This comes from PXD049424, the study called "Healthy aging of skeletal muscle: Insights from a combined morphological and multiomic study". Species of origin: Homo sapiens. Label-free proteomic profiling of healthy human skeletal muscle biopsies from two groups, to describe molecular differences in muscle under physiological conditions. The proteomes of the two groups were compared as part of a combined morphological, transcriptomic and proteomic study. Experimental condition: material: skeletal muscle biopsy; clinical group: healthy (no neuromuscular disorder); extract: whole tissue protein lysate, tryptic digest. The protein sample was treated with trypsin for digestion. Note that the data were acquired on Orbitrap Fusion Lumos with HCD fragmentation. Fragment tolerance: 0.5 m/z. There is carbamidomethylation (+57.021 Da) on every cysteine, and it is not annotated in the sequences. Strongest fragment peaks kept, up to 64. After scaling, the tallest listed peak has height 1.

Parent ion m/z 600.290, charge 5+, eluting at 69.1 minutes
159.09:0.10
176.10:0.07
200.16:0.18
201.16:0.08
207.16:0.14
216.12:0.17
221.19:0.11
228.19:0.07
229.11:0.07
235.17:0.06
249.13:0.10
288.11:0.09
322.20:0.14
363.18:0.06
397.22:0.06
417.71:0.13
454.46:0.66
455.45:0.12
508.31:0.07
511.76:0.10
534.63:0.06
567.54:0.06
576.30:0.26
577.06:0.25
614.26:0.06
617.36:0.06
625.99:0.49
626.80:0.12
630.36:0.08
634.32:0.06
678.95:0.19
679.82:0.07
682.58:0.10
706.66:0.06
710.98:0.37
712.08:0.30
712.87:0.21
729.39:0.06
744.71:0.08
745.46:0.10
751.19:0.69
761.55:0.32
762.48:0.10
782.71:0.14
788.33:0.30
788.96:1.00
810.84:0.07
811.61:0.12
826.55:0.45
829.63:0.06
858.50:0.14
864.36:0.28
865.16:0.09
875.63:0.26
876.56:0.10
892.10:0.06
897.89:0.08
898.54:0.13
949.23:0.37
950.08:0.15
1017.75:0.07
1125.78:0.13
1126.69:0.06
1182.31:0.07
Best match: ASFTNIIDTHFEVTGLVEDHRYEFR picked at isotope +1
Confidence in the match: weak
Alternative assignments: ASFTN[+0.9840]IIDTHFEVTGLVEDHRYEFR (very weak)
Measured neutral mass: 2996.414 Da (M+1 peak)
Annotation, assuming the first:
m/z 159.09: b2
m/z 288.11: b3-H2O
m/z 322.20: y2
m/z 454.46: y6++
m/z 511.76: y7++
m/z 576.30: y8++
m/z 614.26: y4
m/z 617.36: b6-NH3
m/z 625.99: y9++
m/z 634.32: b6
m/z 678.95: y16+++
m/z 682.58: y10++
m/z 710.98: y11++
m/z 751.19: y18+++
m/z 761.55: y12++
m/z 788.96: b14++
m/z 810.84: y13++
m/z 826.55: y20+++
m/z 864.36: y21+++
m/z 875.63: y14++
m/z 897.89: y22+++
m/z 949.23: y15++
m/z 1017.75: y16++
m/z 1125.78: y18++
m/z 1182.31: y19++